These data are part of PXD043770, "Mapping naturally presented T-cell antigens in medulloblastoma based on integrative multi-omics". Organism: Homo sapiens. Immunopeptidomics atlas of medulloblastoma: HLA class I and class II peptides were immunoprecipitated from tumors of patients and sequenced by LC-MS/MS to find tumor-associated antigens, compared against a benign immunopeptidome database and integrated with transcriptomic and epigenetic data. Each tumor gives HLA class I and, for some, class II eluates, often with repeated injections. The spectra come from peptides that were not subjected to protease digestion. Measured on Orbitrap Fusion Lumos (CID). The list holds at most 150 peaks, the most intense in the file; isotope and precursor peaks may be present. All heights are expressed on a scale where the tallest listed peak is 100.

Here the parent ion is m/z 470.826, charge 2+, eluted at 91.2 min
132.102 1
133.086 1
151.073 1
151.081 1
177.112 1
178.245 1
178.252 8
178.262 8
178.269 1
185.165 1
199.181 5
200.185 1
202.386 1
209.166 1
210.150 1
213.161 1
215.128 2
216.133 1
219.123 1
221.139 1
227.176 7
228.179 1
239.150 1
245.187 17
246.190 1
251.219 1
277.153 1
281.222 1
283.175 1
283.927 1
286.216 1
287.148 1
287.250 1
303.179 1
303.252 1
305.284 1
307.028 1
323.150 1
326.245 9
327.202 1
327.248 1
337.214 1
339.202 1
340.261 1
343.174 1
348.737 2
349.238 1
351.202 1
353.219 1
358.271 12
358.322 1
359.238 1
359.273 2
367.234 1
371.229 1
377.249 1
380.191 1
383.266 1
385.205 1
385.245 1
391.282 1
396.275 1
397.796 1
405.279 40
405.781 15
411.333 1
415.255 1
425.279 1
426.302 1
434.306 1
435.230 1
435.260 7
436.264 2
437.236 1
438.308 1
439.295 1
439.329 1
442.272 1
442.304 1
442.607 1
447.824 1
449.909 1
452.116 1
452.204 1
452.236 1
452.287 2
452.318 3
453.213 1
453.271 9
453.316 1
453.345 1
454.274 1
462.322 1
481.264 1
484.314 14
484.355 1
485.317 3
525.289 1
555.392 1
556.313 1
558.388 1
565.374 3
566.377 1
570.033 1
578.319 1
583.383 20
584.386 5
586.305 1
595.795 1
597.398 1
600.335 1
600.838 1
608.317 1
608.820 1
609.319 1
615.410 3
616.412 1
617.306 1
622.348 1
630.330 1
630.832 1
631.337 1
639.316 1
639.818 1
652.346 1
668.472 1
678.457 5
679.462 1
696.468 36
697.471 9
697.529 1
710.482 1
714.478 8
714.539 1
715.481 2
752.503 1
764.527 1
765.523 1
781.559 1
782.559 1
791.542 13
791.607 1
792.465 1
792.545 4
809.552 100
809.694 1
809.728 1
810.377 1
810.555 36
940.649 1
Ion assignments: 132.102 = y1, 245.187 = y2, 358.271 = y3, 558.388 = y5, 615.410 = y6, 714.478 = y7, 227.176 = b2, 326.245 = b3, 383.266 = b4, 484.314 = b5, 583.383 = b6, 696.468 = b7, 809.552 = b8, 340.261 = y3-H2O, 439.329 = y4-H2O, 597.398 = y6-H2O, 209.166 = b2-H2O, 565.374 = b6-H2O, 678.457 = b7-H2O, 791.542 = b8-H2O, 199.181 = a2, 555.392 = a6, 668.472 = a7, 781.559 = a8, 940.649 = parent, 185.165 = internal-IV-CO, 213.161 = internal-IV, 371.229 = internal-IVGT, 200.185 = a2 13C, 228.179 = b2 13C, 246.190 = y2 13C, 327.248 = b3 13C, 359.273 = y3 13C, 485.317 = b5 13C, 566.377 = b6-H2O 13C, 584.386 = b6 13C, 616.412 = y6 13C, 679.462 = b7-H2O 13C, 697.471 = b7 13C, 715.481 = y7 13C, 782.559 = a8 13C, 792.545 = b8-H2O 13C
Possible sequences:
- IIVGTVLII, probability 0.95
Molecular formula: C46H85N9O11 | Theoretical neutral mass: 939.6369 Da | Taxon: Homo sapiens | Neutral mass: 939.637 Da